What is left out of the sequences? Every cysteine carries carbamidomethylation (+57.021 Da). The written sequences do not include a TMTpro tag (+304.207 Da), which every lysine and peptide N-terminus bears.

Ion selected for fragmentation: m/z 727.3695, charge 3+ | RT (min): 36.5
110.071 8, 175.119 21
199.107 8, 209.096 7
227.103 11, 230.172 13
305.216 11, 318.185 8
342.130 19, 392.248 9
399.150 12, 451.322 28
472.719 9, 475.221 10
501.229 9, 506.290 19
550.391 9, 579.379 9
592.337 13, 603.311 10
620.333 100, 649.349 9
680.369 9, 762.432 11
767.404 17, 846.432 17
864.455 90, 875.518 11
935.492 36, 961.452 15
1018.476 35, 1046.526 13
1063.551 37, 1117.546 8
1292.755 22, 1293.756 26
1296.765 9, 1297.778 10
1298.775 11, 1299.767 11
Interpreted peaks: 175.119 y1, 680.369 y6, 767.404 y7, 864.455 y8, 935.492 y9, 1063.551 y10, 392.248 b1, 506.290 b2, 620.333 b3, 846.432 b5, 961.452 b6, 1018.476 b7, 1117.546 b8, 1046.526 y10-NH3, 603.311 b3-NH3, 592.337 a3, 199.107 int. PE-CO, 227.103 int. PE, 342.130 int. PED, 399.150 int. PEDG, 305.216 intact tag
Proposed peptide: SNNPEDGVQAPSSTAVFR
P(correct): 99%
Precursor mass error: +1.7 ppm; Share of listed intensity explained: 69%; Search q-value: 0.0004; From protein: Tetratricopeptide repeat protein 28 (TTC28, Q96AY4); Species: Homo sapiens; Stretches of unproven order: P4-E5, S13-F17

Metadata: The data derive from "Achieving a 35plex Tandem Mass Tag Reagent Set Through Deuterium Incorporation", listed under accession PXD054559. The sample is from Homo sapiens. Recorded for this sample: material: cells. Proteolytic enzyme: trypsin. The method of fragmentation was HCD.